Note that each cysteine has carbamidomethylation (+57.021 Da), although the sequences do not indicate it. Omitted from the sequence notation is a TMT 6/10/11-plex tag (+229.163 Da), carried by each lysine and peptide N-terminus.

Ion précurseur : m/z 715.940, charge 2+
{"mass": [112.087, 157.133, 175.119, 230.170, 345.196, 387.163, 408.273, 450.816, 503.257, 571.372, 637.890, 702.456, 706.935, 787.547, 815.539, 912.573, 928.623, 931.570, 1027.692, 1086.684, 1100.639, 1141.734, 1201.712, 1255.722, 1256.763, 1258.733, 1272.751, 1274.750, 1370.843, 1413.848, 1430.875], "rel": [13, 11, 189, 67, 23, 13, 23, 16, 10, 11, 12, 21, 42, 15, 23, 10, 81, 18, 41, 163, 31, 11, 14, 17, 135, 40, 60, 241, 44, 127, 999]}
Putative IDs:
* DKIIVNDR [0.99]
Molecular formula: C57[13C]8H113N15[15N]2O18 | Share of listed intensity explained: 74% | Protein match: RNA-splicing ligase RtcB homolog (RTCB, Q9Y3I0) | Species: Homo sapiens | Order not fixed by the main ion series: none
Ion assignments:
  112.087 immonium R-NH3
  175.119 y_1
  230.170 whole tag
  345.196 b_1
  387.163 y_3-NH3
  503.257 y_4
  571.372 b_6²⁺
  702.456 b_2
  706.935 p-H2O²⁺
  787.547 a_3
  815.539 b_3
  928.623 b_4
  1027.692 b_5
  1086.684 y_7
  1141.734 b_6
  1256.763 b_7
  1430.875 p

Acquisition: Sample source (organism): Homo sapiens. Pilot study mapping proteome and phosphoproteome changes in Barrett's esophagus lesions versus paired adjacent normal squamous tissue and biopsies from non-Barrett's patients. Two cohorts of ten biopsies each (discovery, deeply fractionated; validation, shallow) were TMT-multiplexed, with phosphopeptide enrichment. Conditions of this sample: material: esophageal biopsy; multiplexed: Barrett's esophagus, paired adjacent normal and non-Barrett's control biopsies. The digestion used trypsin. The mass spectrometer was Q Exactive HF-X. Multiply charged fragments may be listed at their singly charged m/z, since the data were charge-deconvoluted.